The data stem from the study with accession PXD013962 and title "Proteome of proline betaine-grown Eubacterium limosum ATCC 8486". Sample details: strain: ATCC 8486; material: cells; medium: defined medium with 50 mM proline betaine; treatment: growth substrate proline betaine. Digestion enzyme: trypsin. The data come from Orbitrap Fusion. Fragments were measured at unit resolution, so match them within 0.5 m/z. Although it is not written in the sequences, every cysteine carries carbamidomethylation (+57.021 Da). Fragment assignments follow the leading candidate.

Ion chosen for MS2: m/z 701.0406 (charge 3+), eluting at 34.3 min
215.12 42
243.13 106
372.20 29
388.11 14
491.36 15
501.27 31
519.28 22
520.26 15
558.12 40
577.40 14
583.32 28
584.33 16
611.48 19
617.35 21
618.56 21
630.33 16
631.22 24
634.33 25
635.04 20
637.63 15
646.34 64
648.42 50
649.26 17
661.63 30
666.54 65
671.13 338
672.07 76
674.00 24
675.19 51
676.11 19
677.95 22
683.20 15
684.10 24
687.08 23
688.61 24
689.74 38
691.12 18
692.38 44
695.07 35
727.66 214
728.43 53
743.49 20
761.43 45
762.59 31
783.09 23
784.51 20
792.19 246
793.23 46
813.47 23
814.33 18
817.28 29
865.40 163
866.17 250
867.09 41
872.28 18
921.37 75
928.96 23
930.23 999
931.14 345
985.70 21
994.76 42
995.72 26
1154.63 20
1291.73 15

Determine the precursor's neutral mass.
Neutral mass = 3 × (m/z − 1.00728) = 2100.100 Da.

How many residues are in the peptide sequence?
The peptide is 17 residues long.

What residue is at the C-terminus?
Lysine, K.

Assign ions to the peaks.
* 558.12 = y9++
* 671.13 = y11++ +PE
* 727.66 = y12++ +L
* 792.19 = y13++ +E
* 865.40 = y14++ +F
* 930.23 = y15++ +E
* 994.76 = y16++ +E
* 243.13 = b2 +LE
* 372.20 = b3 +E
* 519.28 = b4 +F
* 648.42 = b5 +E
* 761.43 = b6 +L
* 743.49 = b6-H2O
* 215.12 = a2
* 649.26 = b5 isotope

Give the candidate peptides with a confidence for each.
LEEFELPEIREDEILVK
Probability: 0.99

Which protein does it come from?
Zinc-binding dehydrogenase (PTZ04_10130, A0ABT5UNU5), residues 16 to 32 (shared; other genes: 2).